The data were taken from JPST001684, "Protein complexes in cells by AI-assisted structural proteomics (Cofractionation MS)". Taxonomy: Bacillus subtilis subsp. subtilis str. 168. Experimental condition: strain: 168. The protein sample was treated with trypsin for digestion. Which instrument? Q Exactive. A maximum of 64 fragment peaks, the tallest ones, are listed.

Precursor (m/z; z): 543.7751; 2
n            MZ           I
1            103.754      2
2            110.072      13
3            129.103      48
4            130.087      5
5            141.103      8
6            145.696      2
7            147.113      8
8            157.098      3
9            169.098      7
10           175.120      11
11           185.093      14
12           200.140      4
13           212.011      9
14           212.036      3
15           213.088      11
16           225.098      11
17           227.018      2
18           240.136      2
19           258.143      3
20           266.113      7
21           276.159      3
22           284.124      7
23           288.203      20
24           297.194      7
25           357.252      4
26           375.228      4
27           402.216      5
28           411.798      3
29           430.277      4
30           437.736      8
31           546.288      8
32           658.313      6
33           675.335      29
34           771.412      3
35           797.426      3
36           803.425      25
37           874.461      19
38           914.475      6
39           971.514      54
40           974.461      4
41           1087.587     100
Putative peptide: DPAKEEELR (secure)
Mods: none; Chemical formula: C45H75N13O18; Error: +0.3 ppm; Bonds covered: 7 of 8; From protein: Methionine--tRNA ligase (metG, P37465); Protein positions: 449-457; Species: Bacillus subtilis
Annotation: internal PA-CO = 141.103; internal PA = 169.098; y1+ = 175.120; a2+ = 185.093; internal AK = 200.140; b2+ = 213.088; internal KE-H2O = 240.136; internal KE = 258.143; b3-H2O+ = 266.113; b3+ = 284.124; y2+ = 288.203; internal PAK = 297.194; y6++ = 402.216; y7++ = 437.736; y4+ = 546.288; y5+ = 675.335; y6+ = 803.425; y7+ = 874.461; y8+ = 971.514